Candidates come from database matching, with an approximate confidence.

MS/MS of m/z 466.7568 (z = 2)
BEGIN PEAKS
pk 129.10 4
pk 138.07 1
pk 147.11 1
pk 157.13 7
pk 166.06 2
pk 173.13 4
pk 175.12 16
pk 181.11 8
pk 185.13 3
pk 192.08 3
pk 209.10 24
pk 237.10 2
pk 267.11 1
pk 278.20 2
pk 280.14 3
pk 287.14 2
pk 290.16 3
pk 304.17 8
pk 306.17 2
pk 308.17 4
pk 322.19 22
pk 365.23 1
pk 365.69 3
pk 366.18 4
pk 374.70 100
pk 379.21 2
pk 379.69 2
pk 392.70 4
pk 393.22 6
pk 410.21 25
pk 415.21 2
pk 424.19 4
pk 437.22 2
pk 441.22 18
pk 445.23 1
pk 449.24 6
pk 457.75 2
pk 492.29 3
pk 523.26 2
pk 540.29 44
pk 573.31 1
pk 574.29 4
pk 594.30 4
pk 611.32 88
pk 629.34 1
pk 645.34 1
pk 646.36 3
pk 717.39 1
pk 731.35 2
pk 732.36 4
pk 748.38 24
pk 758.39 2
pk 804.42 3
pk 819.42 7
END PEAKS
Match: LAHAVHER (very strong, 99%)
Modifications: none
Formula: C40H65N15O11
Theoretical neutral mass: 931.4988 Da
Precursor error: +0.3 ppm
Bond coverage: 6 of 7
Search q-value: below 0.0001
Protein's organism: Mus musculus
Ion assignments: 175.12 -> y1+ +R | 441.22 -> y3+ +HE | 540.29 -> y4+ +V | 611.32 -> y5+ +A | 306.17 -> y5++ | 748.38 -> y6+ +H | 374.70 -> y6++ | 819.42 -> y7+ +A | 410.21 -> y7++ | 185.13 -> b2+ +LA | 322.19 -> b3+ +H | 393.22 -> b4+ +A | 492.29 -> b5+ +V | 758.39 -> b7+ +HE | 424.19 -> y3-NH3+ | 523.26 -> y4-NH3+ | 594.30 -> y5-NH3+ | 365.69 -> y6-H2O++ | 366.18 -> y6-NH3++ | 157.13 -> a2+ | 365.23 -> a4+ | 457.75 -> prec-H2O++ | 181.11 -> internal-AH-CO | 209.10 -> internal-AH | 267.11 -> internal-HE | 280.14 -> internal-AHA | 379.21 -> internal-AHAV | 445.23 -> internal-HAVH

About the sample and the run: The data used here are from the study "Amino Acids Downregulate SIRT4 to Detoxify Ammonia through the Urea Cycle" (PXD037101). Organism(s): Mus musculus. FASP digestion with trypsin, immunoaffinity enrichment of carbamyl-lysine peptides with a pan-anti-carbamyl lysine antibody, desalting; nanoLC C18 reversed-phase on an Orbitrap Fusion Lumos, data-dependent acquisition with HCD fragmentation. Protein cleavage by trypsin. Which instrument and fragmentation? Orbitrap Fusion Lumos and HCD.